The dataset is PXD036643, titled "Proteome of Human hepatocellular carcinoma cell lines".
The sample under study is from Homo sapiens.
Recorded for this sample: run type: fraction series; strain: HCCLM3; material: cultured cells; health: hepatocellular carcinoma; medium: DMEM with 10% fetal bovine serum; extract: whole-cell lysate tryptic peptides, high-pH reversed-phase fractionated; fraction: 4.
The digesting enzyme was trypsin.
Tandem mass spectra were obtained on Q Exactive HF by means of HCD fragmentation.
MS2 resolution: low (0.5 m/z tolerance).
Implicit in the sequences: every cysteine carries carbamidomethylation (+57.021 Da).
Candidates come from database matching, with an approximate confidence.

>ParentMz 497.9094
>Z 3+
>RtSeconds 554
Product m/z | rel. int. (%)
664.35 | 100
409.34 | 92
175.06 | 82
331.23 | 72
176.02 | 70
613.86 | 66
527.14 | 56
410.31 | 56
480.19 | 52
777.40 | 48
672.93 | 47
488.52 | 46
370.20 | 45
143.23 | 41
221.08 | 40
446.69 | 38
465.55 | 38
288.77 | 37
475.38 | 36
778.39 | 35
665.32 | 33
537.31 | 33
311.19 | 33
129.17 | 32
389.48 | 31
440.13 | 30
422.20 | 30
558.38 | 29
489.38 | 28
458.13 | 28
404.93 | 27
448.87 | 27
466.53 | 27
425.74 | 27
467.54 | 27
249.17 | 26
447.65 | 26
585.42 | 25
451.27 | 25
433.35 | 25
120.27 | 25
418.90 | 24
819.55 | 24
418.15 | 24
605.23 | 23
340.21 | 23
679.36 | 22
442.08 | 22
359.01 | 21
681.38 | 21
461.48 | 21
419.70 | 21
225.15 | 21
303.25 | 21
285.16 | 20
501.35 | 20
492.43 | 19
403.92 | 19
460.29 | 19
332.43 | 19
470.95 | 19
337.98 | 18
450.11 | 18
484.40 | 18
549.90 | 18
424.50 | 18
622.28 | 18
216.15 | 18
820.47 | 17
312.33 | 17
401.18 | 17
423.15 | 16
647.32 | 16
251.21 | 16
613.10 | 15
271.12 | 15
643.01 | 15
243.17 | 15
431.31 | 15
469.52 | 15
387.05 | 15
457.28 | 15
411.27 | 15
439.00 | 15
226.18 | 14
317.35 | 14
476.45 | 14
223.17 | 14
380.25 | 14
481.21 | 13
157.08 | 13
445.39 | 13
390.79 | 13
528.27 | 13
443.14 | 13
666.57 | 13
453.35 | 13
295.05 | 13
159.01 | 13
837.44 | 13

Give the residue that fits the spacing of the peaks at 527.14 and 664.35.
Peak-to-peak difference 137.21; matches histidine (H), residue mass 137.06.

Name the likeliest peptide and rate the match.
FTQNSHLHSHQR
Posterior probability: 99%

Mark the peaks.
175.06 y1 | 221.08 a2 | 249.17 b2 | 303.25 y2 | 389.48 y6 2+ | 422.20 y3-H2O | 440.13 y3 | 501.35 y8 2+ | 527.14 y4 | 528.27 y4 13C | 558.38 y9 2+ | 622.28 y10 2+ | 664.35 y5 | 665.32 y5 13C | 672.93 y11 2+ | 777.40 y6

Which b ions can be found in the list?
b2.